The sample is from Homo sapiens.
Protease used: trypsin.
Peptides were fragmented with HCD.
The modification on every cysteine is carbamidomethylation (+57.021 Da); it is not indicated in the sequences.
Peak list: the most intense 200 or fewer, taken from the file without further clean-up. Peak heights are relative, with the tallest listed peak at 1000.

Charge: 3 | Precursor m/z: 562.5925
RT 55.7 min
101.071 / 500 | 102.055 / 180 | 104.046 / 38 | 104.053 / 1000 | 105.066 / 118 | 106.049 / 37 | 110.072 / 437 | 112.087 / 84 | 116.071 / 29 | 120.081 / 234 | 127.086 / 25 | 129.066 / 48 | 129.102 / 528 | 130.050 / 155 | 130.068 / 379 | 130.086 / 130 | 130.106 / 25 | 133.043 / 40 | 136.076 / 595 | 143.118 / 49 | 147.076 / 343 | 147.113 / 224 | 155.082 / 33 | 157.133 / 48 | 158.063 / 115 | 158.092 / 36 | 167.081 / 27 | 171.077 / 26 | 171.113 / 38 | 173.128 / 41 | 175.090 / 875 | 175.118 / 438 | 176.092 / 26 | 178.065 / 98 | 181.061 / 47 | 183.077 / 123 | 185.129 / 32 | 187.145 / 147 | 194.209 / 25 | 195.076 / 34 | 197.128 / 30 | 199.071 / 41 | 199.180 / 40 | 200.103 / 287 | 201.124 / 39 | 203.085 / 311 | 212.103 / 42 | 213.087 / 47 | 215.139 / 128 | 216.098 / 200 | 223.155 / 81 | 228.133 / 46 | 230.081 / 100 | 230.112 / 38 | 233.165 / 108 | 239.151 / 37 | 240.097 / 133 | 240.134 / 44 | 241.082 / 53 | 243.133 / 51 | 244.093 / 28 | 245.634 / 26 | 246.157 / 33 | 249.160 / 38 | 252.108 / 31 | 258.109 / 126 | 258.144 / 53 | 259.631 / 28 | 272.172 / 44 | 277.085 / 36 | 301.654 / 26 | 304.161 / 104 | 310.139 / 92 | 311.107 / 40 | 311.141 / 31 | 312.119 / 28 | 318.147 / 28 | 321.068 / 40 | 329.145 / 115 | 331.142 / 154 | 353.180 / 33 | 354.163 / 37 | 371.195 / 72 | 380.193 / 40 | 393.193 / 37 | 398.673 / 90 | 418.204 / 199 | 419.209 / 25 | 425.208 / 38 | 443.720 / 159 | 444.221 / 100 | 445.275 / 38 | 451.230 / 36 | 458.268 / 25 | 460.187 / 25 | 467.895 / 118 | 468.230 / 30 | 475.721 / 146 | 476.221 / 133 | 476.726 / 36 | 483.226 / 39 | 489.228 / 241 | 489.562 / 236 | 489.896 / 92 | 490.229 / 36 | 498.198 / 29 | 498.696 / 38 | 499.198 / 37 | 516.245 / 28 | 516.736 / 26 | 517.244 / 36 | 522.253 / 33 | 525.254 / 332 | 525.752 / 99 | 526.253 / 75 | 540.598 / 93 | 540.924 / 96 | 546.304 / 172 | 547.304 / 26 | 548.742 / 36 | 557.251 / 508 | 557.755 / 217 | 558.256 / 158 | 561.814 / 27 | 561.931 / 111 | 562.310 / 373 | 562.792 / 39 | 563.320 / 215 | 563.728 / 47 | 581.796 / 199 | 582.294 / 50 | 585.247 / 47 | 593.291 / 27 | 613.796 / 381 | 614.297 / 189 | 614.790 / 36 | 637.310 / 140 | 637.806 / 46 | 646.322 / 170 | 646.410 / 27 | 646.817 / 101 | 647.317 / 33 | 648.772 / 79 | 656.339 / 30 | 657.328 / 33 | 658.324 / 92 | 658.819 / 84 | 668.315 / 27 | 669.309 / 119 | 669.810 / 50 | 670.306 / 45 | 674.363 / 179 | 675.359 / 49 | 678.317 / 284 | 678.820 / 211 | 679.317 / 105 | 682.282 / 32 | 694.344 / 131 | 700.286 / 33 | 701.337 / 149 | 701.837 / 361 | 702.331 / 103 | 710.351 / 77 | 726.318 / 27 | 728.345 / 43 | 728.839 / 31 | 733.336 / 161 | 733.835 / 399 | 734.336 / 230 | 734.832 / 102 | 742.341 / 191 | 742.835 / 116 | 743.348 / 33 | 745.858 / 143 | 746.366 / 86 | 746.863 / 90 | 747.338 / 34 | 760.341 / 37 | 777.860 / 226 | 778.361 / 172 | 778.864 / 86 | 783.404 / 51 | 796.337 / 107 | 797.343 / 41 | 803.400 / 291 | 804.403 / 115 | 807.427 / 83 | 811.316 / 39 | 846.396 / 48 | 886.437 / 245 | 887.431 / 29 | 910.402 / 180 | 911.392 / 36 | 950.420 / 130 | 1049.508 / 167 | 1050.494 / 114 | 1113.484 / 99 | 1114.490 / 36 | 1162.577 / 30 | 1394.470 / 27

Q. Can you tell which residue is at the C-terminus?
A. Residue: arginine (R).

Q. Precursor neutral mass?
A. Take the m/z, subtract 1.00728, multiply what remains by 3, and you get 1684.756 Da.

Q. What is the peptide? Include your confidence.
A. MAQELYM(+15.99)EQKNER
P(correct): 0.99

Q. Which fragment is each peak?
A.
- 101.071: immonium Q
- 102.055: immonium E
- 104.053: immonium M
- 112.087: immonium R-NH3
- 136.076: immonium Y
- 158.092: y1-NH3
- 175.090: a2
- 175.118: y1
- 176.092: a2 isotope
- 200.103: internal AQ
- 203.085: b2
- 215.139: internal EL-CO
- 216.098: internal NE-CO
- 230.112: internal QE-CO
- 240.097: internal QE-H2O
- 243.133: internal EL
- 244.093: internal NE
- 258.109: internal QE
- 277.085: internal M(+15.99)E
- 304.161: y2
- 311.107: internal YM(+15.99)
- 329.145: internal AQE
- 331.142: b3
- 353.180: internal QEL-H2O
- 371.195: internal QEL
- 393.193: y6-H2O²⁺
- 418.204: y3
- 419.209: y3 isotope
- 443.720: y7-CH4SO²⁺
- 444.221: y7-CH4SO²⁺ isotope
- 460.187: b4
- 475.721: y7²⁺
- 476.221: y7²⁺ isotope
- 476.726: y7²⁺ 2nd isotope
- 525.254: y8-CH4SO²⁺
- 525.752: y8-CH4SO²⁺ isotope
- 526.253: y8-CH4SO²⁺ 2nd isotope
- 546.304: y4
- 547.304: y4 isotope
- 548.742: y8-NH3²⁺
- 557.251: y8²⁺
- 557.755: y8²⁺ isotope
- 558.256: y8²⁺ 2nd isotope
- 581.796: y9-CH4SO²⁺
- 582.294: y9-CH4SO²⁺ isotope
- 613.796: y9²⁺
- 614.297: y9²⁺ isotope
- 656.339: y5-H2O
- 657.328: y5-NH3
- 669.309: y10-H2O²⁺
- 669.810: y10-H2O²⁺ isotope
- 670.306: y10-H2O²⁺ 2nd isotope
- 674.363: y5
- 678.317: y10²⁺
- 678.820: y10²⁺ isotope
- 679.317: y10²⁺ 2nd isotope
- 733.336: y11-H2O²⁺
- 733.835: y11-NH3²⁺
- 734.336: y11-NH3²⁺ isotope
- 734.832: y11-NH3²⁺ 2nd isotope
- 742.341: y11²⁺
- 777.860: y12²⁺
- 778.361: y12²⁺ isotope
- 778.864: y12²⁺ 2nd isotope
- 803.400: y6
- 804.403: y6 isotope
- 886.437: y7-CH4SO
- 950.420: y7
- 1113.484: y8
- 1114.490: y8 isotope
- 1162.577: y9-CH4SO

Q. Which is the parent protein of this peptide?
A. Eukaryotic translation initiation factor 3 subunit B (EIF3B, P55884), residues 763 to 775.

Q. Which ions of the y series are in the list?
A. y1, y2, y3, y4, y5, y6, y7, y8, y9, y10, y11 and y12.